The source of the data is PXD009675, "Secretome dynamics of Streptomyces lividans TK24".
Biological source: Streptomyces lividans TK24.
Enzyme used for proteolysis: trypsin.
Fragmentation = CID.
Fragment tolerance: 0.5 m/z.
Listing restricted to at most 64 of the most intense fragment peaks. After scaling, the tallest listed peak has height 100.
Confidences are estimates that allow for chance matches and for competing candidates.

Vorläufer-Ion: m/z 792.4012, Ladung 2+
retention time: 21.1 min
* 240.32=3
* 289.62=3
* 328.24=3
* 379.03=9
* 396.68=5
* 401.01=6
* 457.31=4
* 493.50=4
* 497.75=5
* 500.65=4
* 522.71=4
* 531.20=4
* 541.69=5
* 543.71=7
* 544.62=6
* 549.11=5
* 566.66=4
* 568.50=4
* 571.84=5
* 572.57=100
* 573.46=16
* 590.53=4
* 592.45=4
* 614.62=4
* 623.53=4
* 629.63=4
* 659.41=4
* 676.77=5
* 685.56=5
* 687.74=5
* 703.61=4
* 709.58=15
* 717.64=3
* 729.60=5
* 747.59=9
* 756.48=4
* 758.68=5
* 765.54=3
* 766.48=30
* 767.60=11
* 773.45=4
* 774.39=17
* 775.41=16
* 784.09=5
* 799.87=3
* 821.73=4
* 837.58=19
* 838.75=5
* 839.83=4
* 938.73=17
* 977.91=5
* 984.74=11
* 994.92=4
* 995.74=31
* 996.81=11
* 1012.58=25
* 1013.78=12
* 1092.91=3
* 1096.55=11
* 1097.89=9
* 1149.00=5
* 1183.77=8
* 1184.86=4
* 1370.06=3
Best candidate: TLWSTGTAGHPGATAR [99%]
Mods: none; Mass error: +1.7 ppm; Share of listed intensity explained: 62%; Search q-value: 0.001; Organism: Streptomyces lividans; Precursor neutral mass: 1582.788 Da
Fragment assignments: 572.57 is y6, 709.58 is y7, 766.48 is y8, 837.58 is y9, 938.73 is y10, 995.74 is y11, 1096.55 is y12, 549.11 is y12++, 1183.77 is y13, 592.45 is y13++, 685.56 is y14++, 747.59 is b7, 1012.58 is b10, 457.31 is y5-H2O, 729.60 is b7-H2O, 984.74 is a10, 573.46 is y6 13C, 767.60 is y8 13C, 838.75 is y9 13C, 996.81 is y11 13C, 1013.78 is b10 13C, 1184.86 is y13 13C